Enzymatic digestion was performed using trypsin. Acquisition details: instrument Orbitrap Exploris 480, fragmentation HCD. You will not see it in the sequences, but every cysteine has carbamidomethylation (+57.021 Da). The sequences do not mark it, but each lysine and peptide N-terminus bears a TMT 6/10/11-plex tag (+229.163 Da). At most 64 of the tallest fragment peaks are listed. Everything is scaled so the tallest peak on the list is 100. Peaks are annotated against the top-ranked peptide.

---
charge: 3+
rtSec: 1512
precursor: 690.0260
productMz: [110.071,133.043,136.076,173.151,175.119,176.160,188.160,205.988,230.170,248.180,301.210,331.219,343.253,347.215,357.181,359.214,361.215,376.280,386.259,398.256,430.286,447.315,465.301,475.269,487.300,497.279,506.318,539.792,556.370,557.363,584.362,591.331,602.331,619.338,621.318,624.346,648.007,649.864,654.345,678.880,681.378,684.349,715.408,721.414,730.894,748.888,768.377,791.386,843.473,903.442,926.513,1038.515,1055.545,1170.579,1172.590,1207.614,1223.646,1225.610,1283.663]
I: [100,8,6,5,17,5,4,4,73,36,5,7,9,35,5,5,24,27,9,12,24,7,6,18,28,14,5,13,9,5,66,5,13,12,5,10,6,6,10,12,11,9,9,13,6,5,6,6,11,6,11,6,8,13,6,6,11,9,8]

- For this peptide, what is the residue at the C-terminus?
  Arginine, R.

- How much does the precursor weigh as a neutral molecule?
  Evaluating 3 × (m/z − 1.00728) gives 2067.056 Da.

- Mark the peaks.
  y1 at 175.119 | y4 at 487.300 | y5 at 602.331 | y6 at 715.408 | y7 at 843.473 | b1 at 331.219 | b2 at 430.286 | b4 at 584.362 | b5 at 721.414 | b5²⁺ at 361.215 | b7²⁺ at 475.269 | b8²⁺ at 539.792 | b9 at 1225.610 | b12²⁺ at 791.386 | y3-NH3 at 357.181 | y8-CH4SO at 926.513 | y9-CH4SO at 1055.545 | y10-CH4SO at 1170.579 | y11-CH4SO at 1283.663 | b9-H2O at 1207.614 | b14-NH3²⁺ at 903.442 | a4 at 556.370 | p-NH3³⁺ at 684.349 | H immonium at 110.071 | tag ion at 230.170

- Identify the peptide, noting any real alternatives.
  TVPGHLDEM[Oxidation]QLDIQAR, probability 99%

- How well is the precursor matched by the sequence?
  theoretical_mz=690.0280; error=-2.9 ppm.